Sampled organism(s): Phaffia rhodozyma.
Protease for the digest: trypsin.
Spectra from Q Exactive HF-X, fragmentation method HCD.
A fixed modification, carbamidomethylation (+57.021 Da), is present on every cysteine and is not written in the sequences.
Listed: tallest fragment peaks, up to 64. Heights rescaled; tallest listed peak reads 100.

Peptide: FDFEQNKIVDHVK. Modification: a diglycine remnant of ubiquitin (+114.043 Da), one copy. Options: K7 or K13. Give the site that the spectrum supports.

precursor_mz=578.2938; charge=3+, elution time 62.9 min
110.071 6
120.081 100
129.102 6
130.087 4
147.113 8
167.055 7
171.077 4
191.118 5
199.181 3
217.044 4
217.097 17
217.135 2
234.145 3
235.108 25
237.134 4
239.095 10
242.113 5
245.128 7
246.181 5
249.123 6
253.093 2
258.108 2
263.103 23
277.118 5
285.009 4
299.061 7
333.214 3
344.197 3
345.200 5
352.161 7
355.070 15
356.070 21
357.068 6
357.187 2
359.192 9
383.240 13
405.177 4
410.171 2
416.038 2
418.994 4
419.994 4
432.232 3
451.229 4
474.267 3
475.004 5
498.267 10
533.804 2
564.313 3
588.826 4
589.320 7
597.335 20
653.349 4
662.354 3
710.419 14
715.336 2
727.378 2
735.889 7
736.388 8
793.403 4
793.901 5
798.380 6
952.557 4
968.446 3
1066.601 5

K7 accounts for y3 at 383.240, y5 at 597.335 and y6 at 710.419, which K13 cannot do. It sits on K7: FDFEQNK(gg)IVDHVK.

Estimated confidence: confident
Ion assignments:
y1 147.113
y2 246.181
y3 383.240
y4 498.267
y5 597.335
y6 710.419
y7 952.557
y8 1066.601
y8++ 533.804
y10++ 662.354
y11++ 735.889
y12++ 793.403
b2 263.103
b3 410.171
y1-H2O 129.102
y1-NH3 130.087
y9-H2O++ 588.826
y9-NH3++ 589.320
y10-H2O++ 653.349
y11-NH3++ 727.378
a2 235.108
internal HV 237.134
internal FE-CO 249.123
internal DH 253.093
internal EQ 258.108
internal FE 277.118
internal VDH 352.161
internal NK(gg) 357.187
internal FEQ 405.177
internal VDHV 451.229
imm(H) 110.071
imm(F) 120.081
y11++ iso1 736.388
y12++ iso1 793.901